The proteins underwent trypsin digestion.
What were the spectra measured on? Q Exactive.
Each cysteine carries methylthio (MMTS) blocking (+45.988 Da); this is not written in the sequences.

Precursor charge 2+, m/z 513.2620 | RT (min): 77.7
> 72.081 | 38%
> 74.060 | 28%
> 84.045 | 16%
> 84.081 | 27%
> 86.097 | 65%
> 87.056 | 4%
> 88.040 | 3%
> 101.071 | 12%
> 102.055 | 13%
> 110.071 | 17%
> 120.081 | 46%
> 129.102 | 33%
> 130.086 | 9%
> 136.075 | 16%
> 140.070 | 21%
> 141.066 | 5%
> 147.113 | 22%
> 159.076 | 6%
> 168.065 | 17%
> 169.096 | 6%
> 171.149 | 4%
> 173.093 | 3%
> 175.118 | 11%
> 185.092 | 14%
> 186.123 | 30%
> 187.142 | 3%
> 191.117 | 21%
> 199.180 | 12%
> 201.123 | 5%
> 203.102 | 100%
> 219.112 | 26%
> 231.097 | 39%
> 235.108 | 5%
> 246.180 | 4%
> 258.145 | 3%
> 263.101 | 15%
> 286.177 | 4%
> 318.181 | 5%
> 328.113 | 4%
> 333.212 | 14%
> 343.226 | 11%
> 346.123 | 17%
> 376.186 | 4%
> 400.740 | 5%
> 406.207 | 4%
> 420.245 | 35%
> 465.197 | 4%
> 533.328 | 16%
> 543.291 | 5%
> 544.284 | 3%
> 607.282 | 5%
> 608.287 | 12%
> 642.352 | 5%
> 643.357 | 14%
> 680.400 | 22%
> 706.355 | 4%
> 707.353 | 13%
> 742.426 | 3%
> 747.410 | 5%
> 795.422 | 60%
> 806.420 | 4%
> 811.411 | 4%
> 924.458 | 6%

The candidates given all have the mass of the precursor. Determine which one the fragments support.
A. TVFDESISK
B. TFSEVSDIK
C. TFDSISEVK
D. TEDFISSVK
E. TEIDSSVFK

Answer: D (TEDFISSVK).

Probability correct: 99%
Fragment annotation: 147.113 is y1, 246.180 is y2, 333.212 is y3, 420.245 is y4, 533.328 is y5, 680.400 is y6, 795.422 is y7, 924.458 is y8, 231.097 is b2, 346.123 is b3, 129.102 is y1-H2O, 130.086 is y1-NH3, 328.113 is b3-H2O, 74.060 is a1, 203.102 is a2, 201.123 is int IS, 235.108 is int DF-CO, 263.101 is int DF, 376.186 is int DFI, 72.081 is immonium V, 84.045 is immonium E-H2O, 84.081 is immonium K-NH3, 86.097 is immonium L/I, 88.040 is immonium D, 102.055 is immonium E, 120.081 is immonium F